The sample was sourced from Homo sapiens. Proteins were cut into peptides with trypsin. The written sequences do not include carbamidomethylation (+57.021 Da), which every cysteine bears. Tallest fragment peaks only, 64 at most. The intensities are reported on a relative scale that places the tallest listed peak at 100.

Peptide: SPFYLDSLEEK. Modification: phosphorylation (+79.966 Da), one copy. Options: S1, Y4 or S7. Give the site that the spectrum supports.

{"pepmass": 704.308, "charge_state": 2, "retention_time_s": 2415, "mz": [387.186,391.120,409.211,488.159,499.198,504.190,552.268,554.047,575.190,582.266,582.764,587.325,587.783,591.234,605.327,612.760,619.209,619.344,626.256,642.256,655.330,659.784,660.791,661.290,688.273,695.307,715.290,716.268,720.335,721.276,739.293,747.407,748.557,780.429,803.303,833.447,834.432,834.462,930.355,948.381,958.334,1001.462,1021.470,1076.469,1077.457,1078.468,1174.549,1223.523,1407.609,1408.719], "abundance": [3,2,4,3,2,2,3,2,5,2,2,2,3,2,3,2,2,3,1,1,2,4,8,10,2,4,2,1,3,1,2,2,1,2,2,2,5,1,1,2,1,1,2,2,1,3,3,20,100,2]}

The site turns out to be Y4: SPFY[Phospho]LDSLEEK. The evidence from y(10)(2+) at 660.791 and y(9) at 1223.523 fits Y4 and not S1. Checked against b(4) at 575.190, b(5) at 688.273 and y(6) at 720.335: Y4 fits, no fit for S7.

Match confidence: 99%
Peak annotations:
387.19  y(3)-18
488.16  PFY[Phospho] internal
504.19  FY[Phospho]L internal
575.19  b(4)
660.79  y(10)(2+)
661.29  y(10)(2+)+i
688.27  b(5)
695.31  parent-18(2+)
716.27  PFY[Phospho]LD internal
720.34  y(6)
803.30  b(6)
1223.52  y(9)
1407.61  parent